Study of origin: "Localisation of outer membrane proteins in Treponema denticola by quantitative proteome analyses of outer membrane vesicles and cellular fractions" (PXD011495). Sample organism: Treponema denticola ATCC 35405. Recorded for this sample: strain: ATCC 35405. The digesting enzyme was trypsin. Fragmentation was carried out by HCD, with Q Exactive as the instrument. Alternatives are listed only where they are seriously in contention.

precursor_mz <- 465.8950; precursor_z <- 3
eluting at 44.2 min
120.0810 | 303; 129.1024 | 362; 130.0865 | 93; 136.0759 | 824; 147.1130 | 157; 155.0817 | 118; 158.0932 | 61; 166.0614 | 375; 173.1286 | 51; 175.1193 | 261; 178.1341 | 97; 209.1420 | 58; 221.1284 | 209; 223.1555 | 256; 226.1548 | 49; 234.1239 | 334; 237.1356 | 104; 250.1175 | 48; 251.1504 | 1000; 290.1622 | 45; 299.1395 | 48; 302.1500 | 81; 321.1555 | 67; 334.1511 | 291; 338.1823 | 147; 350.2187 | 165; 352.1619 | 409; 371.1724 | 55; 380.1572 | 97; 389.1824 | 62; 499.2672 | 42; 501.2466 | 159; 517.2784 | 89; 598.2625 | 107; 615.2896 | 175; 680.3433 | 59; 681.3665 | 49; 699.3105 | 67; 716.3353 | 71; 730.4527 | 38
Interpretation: KPGFSYTNYYR, very high, 99%
PTMs: none
Chemical formula: C66H90N16O18
Theoretical neutral mass: 1394.6619 Da
Precursor error: +0.9 ppm
Share of listed intensity explained: 37%
Bond coverage: 7 of 10
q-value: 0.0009
From protein: Peptide ABC transporter, peptide-binding protein OppA (oppA, Q73NT1)
Residues: 274-284
Protein's organism: Treponema denticola
Peptide ends: one end was not made by the enzyme
Order not fixed by the main ion series: K1-P2, G3-S5
Peak labels:
136.0759 imm(Y)
120.0810 imm(F)
175.1193 y1
615.2896 y4
501.2466 y3
338.1823 y2
598.2625 y4-NH3
517.2784 b5
302.1500 int. PGF
716.3353 y5
321.1555 y2-NH3
699.3105 y5-NH3
389.1824 int. PGFS
158.0932 y1-NH3
680.3433 b6
226.1548 b2
499.2672 b5-H2O